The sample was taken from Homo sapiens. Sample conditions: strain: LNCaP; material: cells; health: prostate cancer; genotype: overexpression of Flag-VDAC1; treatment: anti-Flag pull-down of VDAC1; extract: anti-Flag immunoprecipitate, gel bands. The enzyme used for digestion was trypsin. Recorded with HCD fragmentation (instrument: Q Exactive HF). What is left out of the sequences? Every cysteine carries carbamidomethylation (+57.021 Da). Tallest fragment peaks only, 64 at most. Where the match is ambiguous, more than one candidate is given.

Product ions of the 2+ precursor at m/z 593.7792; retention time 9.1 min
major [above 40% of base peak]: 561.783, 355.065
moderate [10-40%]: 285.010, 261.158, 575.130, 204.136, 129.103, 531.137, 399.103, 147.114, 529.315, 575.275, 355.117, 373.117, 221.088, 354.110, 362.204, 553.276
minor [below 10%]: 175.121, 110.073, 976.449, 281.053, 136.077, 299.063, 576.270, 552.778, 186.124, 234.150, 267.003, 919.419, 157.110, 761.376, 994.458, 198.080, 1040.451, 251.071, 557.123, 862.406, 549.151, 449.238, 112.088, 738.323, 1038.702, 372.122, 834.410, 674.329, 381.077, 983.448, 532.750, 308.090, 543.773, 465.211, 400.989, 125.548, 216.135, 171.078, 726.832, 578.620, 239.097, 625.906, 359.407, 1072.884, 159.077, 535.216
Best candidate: RPSSM(ox)YSTGGK 0.90
Mass error: -0.8 ppm
Bond coverage: 6 of 10
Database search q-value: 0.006
Protein: Tripartite motif-containing protein 3 (TRIM3, O75382)
Precursor neutral mass: 1185.544 Da
Peak annotations:
y1: 147.114
y2: 204.136
y3: 261.158
y4: 362.204
y5: 449.238
b5: 575.275
b6: 738.323
b9: 983.448
b10: 1040.451
y1-H2O: 129.103
y2-H2O: 186.124
b6-CH4SO: 674.329
b8-CH4SO: 862.406
b10-CH4SO: 976.449
prec-CH4SO++: 561.783
immonium R-NH3: 112.088
immonium Y: 136.077